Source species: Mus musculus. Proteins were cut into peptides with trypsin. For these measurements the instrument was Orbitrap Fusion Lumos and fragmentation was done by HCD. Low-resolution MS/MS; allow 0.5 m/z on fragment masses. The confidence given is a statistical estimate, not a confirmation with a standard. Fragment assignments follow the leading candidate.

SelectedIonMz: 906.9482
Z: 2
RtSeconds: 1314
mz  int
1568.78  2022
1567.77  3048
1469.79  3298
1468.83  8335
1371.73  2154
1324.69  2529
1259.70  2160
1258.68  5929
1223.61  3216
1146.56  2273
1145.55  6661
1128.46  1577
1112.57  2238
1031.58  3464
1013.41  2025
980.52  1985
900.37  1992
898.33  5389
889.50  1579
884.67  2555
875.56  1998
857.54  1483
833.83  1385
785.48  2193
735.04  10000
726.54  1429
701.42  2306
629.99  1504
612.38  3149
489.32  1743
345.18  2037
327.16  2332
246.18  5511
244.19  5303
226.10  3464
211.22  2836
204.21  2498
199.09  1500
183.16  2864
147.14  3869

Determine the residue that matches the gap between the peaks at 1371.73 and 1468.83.
A residue mass of 97.05, that of proline (P), matches the observed gap of 97.10.

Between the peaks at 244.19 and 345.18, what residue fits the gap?
Peak-to-peak difference 100.99; matches threonine (T), residue mass 101.05.

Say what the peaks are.
147.14 y1
246.18 y2
489.32 y4
701.42 y6
857.54 y7
1031.58 y9
1145.55 y10
1258.68 y11
629.99 y11++
1371.73 y12
1468.83 y13
735.04 y13++
785.48 y14++
244.19 b2
345.18 b3
1112.57 b10
1324.69 b12
1567.77 b14
226.10 b2-H2O
327.16 b3-H2O
898.33 precursor-H2O++
1146.56 y10 13C
1259.70 y11 13C
1469.79 y13 13C
1568.78 b14 13C

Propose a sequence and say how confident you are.
ENTPLLNCARPDQDVK - 0.99

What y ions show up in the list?
y1, y2, y4, y6, y7, y9, y10, y11, y12, y13 and y14.

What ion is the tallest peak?
The ion y13++ accounts for m/z 735.04: the last 13 residues (PLLNCARPDQDVK), charge 2+.

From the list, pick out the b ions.
b2, b3, b10, b12 and b14.